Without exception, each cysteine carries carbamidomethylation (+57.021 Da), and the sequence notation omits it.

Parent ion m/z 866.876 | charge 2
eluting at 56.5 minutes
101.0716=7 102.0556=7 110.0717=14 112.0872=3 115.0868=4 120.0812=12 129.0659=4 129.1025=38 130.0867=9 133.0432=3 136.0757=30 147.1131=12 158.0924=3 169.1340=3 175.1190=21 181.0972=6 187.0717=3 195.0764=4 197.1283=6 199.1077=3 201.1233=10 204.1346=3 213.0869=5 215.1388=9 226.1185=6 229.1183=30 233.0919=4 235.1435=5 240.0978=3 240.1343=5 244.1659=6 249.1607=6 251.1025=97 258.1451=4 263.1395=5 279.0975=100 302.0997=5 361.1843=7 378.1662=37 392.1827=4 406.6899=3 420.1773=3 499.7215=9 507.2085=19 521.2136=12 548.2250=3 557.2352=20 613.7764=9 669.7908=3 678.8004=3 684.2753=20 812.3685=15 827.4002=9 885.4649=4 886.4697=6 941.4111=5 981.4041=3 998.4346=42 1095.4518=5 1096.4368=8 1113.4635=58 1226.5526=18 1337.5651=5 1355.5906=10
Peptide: DYVEIN(+0.98)GEKYCGER - 0.99
Modifications: deamidation on N6 | Backbone bonds with an ion: 11 of 13 | Organism: Homo sapiens
Peak labels: {"175.12": "y1", "361.18": "y3", "521.21": "y4", "684.28": "y5", "812.37": "y6", "941.41": "y7", "998.43": "y8", "499.72": "y8^2", "1113.46": "y9", "557.24": "y9^2", "1226.55": "y10", "613.78": "y10^2", "1355.59": "y11", "279.10": "b2", "378.17": "b3", "507.21": "b4", "158.09": "y1-17", "981.40": "y8-17", "1095.45": "y9-18", "1096.44": "y9-17", "548.23": "y9-18^2", "669.79": "y11-17^2", "251.10": "a2", "187.07": "int. GE", "201.12": "int. VE-28", "229.12": "int. VE", "235.14": "int. YV-28", "240.13": "int. EK-18", "258.15": "int. EK", "263.14": "int. YV", "302.10": "int. N(+0.98)GE", "392.18": "int. YVE", "102.06": "E immonium", "112.09": "R-17 immonium", "133.04": "C(cam) immonium", "136.08": "Y immonium"}

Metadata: Taxonomy: Homo sapiens. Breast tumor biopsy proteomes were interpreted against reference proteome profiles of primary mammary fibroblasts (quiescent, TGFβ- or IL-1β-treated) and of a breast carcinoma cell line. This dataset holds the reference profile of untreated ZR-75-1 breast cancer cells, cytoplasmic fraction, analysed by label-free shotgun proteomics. The sample: strain: ZR-75-1; material: cultured breast cancer cells; health: breast carcinoma cell line; method: label-free LC-MS/MS, Q Exactive. Peptides were generated by digestion with trypsin. The technique used to fragment the peptides was HCD.